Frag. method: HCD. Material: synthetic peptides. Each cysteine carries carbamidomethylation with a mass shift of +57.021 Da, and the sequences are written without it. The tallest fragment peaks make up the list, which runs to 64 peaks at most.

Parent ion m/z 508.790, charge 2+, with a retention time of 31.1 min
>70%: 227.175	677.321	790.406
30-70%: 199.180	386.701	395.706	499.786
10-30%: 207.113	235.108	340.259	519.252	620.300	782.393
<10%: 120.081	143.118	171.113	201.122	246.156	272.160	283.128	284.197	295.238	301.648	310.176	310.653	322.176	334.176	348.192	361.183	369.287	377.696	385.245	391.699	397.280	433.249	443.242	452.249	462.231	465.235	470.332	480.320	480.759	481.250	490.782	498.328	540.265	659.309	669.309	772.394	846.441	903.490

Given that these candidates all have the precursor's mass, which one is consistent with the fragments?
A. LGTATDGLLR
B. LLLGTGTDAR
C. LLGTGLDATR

Answer: B

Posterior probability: 99%
Ion assignments:
- 143.118: int LG-CO
- 171.113: int LG
- 199.180: a2
- 227.175: b2
- 246.156: y2
- 272.160: int LGT
- 284.197: int LLG
- 301.648: y6-H2O(2+)
- 310.653: y6(2+)
- 340.259: b3
- 361.183: y3
- 369.287: a4
- 385.245: int LLGT
- 386.701: y8-H2O(2+)
- 395.706: y8(2+)
- 397.280: b4
- 443.242: y9-H2O(2+)
- 452.249: y9(2+)
- 462.231: y4
- 470.332: a5
- 480.320: b5-H2O
- 498.328: b5
- 499.786: precursor-H2O(2+)
- 519.252: y5
- 620.300: y6
- 659.309: y7-H2O
- 677.321: y7
- 772.394: y8-H2O
- 790.406: y8
- 903.490: y9